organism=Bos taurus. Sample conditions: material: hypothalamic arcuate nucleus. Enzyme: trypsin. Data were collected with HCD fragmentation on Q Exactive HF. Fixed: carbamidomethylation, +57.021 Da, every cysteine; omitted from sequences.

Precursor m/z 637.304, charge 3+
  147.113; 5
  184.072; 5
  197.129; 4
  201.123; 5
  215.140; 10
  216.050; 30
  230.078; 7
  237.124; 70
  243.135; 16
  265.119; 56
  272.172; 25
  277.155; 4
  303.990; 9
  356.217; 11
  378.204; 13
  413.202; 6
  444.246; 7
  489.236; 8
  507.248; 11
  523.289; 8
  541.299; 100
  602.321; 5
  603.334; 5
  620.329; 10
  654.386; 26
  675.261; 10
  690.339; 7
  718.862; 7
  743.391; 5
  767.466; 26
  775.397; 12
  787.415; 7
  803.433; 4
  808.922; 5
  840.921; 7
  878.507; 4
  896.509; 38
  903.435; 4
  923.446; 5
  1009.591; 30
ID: NDMLERVEETTM(ox)QGLK
Reliability: good
Mods: oxidation on M12 | Monoisotopic mass: 1908.8921 Da | Intensity explained: 8% | Backbone bonds with an ion: 5 of 15 | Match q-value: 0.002
Matched peaks:
147.113 → y1
923.446 → y8
718.862 → y12^2+
775.397 → y13^2+
840.921 → y14^2+
230.078 → b2
808.922 → y14-CH4SO^2+
Further peaks fit a co-eluting peptide: TYIELLPPAEK, charge 2, m/z 637.36; its peaks: b2 265.119, b3 378.204, y4 444.246, b4 507.248, y5 541.299, b5 620.329, y6 654.386, y7 767.466, y8 896.509, y9 1009.591